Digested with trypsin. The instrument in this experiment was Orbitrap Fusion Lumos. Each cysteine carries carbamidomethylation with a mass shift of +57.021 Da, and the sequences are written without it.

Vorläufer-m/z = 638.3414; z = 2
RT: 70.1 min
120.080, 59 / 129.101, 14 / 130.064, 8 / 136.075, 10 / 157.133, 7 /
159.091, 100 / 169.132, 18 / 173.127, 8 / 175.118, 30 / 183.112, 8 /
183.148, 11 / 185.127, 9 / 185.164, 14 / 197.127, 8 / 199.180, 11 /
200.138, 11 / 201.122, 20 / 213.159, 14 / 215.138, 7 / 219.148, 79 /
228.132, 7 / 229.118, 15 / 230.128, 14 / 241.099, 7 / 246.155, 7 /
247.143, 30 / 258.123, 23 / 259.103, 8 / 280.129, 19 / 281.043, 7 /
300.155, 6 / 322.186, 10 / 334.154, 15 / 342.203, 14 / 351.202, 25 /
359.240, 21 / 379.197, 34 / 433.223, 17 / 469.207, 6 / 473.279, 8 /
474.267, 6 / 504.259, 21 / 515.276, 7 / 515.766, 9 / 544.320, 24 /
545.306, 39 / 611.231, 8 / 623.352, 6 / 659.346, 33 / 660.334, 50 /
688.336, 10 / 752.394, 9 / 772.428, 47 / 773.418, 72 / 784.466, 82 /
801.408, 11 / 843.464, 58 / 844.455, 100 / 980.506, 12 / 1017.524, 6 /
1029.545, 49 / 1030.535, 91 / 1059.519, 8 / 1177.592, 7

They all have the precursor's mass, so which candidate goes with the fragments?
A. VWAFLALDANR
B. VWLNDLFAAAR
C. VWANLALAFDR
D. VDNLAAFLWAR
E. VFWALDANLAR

The peptide is VFWALDANLAR (E). Matched b and y fragment ions: 4 for A, 3 for B, 1 for C, 5 for D and 14 for E.

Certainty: very strong
Fragment annotation: 159.091 [immonium W], 1030.535 [b9], 219.148 [a2], 120.080 [immonium F], 843.464 [y8], 1029.545 [y9], 772.428 [y7], 659.346 [y6], 247.143 [b2], 175.118 [y1], 544.320 [y5], 258.123 [int. WA], 359.240 [y3], 504.259 [b4], 201.122 [int. LD-CO], 433.223 [b3], 334.154 [int. FW], 229.118 [int. LD], 230.128 [int. WA-CO], 200.138 [int. NL-CO], 185.127 [int. AL], 473.279 [y4], 246.155 [y2], 228.132 [int. NL], 515.276 [y9++], 157.133 [int. AL-CO], 300.155 [int. ALD]